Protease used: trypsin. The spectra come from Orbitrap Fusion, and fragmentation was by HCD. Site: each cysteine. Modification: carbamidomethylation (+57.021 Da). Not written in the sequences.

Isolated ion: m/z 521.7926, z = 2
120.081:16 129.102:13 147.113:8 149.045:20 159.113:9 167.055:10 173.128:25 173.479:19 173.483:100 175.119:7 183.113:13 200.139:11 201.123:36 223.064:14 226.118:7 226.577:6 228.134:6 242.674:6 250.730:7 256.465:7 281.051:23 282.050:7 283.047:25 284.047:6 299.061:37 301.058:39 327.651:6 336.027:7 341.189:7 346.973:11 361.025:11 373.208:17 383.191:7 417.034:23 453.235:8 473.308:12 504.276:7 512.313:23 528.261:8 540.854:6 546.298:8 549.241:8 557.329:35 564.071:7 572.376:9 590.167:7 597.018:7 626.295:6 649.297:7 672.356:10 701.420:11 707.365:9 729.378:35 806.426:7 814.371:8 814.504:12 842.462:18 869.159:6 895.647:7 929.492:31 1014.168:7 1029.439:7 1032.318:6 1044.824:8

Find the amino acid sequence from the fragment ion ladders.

The uncharged mass of the precursor at m/z 521.7926 (2+) is 1041.571 Da.

y ions in order from the C-terminus, measured from water plus a proton (19.018):
y1 147.113: +128.095 = K
y ion 557.329: +410.216 = a stretch that the mass alone does not identify
y ion 672.356: +115.027 = D
y ion 729.378: +57.022 = G
y ion 842.462: +113.084 = L/I
y ion 929.492: +87.030 = S
Subtract the last y ion from the whole peptide (MH+): 113.09 = L/I

These steps get as far as LSLGD[gap 410.216]K, leaving the gaps open. Any L could be I.

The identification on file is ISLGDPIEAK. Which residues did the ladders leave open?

- PIEA: calculated 410.217, observed 410.216
The peptide's calculated mass is 1041.571 Da.

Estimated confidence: very strong, 99%
Ions assigned: b2 (201.123), y7 (729.378), y5 (557.329), y9 (929.492), a2 (173.128), y8 (842.462), b2-H2O (183.113), y1-H2O (129.102), y2-H2O (200.139), y6 (672.356), y1 (147.113), internal-LGDP (383.191)